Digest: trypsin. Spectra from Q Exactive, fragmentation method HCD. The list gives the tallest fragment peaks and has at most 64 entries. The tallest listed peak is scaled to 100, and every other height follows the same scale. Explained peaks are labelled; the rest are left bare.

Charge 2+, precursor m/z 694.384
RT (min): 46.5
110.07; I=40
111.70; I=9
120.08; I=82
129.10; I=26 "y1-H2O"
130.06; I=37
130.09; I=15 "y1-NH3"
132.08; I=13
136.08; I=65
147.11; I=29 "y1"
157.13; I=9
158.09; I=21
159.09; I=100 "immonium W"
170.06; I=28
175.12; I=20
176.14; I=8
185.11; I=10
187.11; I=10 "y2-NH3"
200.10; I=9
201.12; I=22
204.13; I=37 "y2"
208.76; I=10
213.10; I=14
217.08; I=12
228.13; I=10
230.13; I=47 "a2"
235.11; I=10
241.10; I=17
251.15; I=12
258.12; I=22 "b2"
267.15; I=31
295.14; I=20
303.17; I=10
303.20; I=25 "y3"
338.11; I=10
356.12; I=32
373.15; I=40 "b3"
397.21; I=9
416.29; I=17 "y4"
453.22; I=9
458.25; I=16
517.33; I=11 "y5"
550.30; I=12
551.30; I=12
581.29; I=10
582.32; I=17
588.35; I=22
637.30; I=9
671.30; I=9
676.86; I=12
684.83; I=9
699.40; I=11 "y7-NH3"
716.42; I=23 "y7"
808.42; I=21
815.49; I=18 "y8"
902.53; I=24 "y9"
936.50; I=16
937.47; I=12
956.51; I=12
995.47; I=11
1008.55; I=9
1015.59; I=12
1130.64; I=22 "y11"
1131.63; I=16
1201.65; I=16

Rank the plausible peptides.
{"WADLSVQATIVGK": "99%"}